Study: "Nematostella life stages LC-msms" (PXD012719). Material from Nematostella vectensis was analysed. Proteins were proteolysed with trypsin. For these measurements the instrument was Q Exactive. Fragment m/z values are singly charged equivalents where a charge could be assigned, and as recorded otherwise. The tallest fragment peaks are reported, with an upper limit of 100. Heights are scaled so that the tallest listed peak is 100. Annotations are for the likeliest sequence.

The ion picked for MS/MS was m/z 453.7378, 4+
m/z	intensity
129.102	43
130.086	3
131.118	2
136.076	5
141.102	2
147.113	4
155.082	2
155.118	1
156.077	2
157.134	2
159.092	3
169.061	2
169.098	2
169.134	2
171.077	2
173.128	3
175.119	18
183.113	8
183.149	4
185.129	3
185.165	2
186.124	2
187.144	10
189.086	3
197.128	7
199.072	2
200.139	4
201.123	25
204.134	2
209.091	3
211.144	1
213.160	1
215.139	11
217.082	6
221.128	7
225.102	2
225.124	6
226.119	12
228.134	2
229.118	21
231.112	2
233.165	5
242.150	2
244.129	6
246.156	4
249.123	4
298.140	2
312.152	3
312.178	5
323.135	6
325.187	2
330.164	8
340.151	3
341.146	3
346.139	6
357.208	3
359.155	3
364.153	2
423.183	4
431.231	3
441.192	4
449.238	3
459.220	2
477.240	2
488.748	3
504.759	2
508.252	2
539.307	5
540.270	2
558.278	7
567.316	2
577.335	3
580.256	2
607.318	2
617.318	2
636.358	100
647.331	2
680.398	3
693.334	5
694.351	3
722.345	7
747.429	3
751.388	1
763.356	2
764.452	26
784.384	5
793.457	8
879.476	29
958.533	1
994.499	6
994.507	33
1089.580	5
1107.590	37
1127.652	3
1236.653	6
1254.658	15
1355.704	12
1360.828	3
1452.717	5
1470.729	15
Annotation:
636.358	y5
1107.590	y9
994.507	y8
879.476	y7
764.452	y6
201.123	a2
229.118	b2
175.119	y1
1254.658	y10
1470.729	y12
1355.704	y11
330.164	internal-LDT
221.128	internal-TF-CO
197.128	internal-PV
558.278	b5
244.129	internal-DK
217.082	internal-DT
1236.653	y10-H2O
1452.717	y12-H2O
539.307	y4
312.178	y2
1089.580	y9-H2O
200.139	internal-VQ-CO
249.123	internal-TF
488.748	y8-H2O++
189.086	internal-DT-CO
449.238	precursor-H2O++++
359.155	internal-DDK
747.429	y6-NH3
169.134	internal-PV-CO
540.270	b5-H2O
325.187	internal-PVQ
199.072	internal-DT-H2O
228.134	internal-VQ
231.112	internal-TF-H2O
Candidates, best first:
#1 VELDTFLDDKPVQHR (0.99)
Calculated monoisotopic mass: 1810.9214 Da | Precursor mass error: +0.4 ppm | Matched intensity: 62% | Cleavages seen: 12 of 14 | Protein's organism: Nematostella vectensis | Measured neutral mass: 1810.922 Da | Cleavage: one end was not made by the enzyme